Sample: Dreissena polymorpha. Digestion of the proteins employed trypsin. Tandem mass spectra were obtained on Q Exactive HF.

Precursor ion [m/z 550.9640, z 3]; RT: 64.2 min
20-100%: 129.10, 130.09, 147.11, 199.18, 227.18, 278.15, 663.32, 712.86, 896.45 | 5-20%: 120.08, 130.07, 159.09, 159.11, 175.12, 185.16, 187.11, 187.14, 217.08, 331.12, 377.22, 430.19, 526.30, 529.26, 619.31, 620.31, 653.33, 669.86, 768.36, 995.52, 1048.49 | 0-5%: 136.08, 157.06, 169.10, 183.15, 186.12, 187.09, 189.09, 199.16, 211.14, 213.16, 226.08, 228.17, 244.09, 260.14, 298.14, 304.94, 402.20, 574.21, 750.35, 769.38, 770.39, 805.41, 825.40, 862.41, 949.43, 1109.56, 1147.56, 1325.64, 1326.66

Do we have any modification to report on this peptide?
No, none to report.

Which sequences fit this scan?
{"LLVSENVKDFEVMK": "99%"}

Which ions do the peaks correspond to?
147.11 y1, 278.15 y2, 377.22 y3, 653.33 y5, 768.36 y6, 896.45 y7, 995.52 y8, 1109.56 y9, 1325.64 y11, 663.32 y11++, 712.86 y12++, 227.18 b2, 129.10 y1-H2O, 130.09 y1-NH3, 260.14 y2-H2O, 750.35 y6-H2O, 199.18 a2, 159.11 int(VS-CO), 169.10 int(VS-H2O), 185.16 int(LV-CO), 187.11 int(VS), 189.09 int(SE-CO), 213.16 int(LV), 217.08 int(SE), 226.08 int(EN-H2O), 244.09 int(EN), 331.12 int(SEN), 430.19 int(VSEN), 120.08 immonium F, 1326.66 y11 M+1

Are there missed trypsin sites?
missed=1; after K8.

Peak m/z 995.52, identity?
The ion y8 gives the peak at m/z 995.52; it corresponds to the last 8 residues (VKDFEVMK), charge 1+.

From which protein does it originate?
C1q domain-containing protein (DPMN_133618, A0A9D4FY88), residues 95 to 108.

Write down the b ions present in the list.
b2.